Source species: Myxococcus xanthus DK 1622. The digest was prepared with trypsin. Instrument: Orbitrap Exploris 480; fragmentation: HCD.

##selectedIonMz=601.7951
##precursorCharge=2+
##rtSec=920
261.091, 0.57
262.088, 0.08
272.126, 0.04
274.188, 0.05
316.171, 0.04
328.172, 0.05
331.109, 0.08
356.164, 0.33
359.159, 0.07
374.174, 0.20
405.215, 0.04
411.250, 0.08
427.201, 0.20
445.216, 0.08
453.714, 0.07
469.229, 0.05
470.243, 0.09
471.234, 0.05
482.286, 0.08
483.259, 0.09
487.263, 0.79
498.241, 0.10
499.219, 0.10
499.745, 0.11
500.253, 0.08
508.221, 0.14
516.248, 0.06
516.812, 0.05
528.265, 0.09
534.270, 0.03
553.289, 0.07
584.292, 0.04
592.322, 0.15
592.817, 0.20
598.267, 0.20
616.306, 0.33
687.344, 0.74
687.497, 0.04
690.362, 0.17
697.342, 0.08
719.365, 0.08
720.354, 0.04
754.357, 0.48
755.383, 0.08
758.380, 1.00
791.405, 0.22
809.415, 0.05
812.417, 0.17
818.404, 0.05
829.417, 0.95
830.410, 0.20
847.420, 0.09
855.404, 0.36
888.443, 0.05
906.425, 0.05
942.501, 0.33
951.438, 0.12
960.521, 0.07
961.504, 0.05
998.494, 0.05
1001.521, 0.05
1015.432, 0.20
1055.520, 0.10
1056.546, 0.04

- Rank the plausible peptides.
  1. EMLAAAEPSQR, confident

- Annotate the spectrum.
  261.09 -> b(2), 272.13 -> internal AAE, 316.17 -> internal MLA, 356.16 -> b(3)-H2O, 374.17 -> b(3), 427.20 -> b(4)-H2O, 445.22 -> b(4), 487.26 -> y(4), 498.24 -> b(5)-H2O, 516.25 -> b(5), 528.27 -> y(10)-H2O^2+, 616.31 -> y(5), 687.34 -> y(6), 758.38 -> y(7), 829.42 -> y(8), 942.50 -> y(9)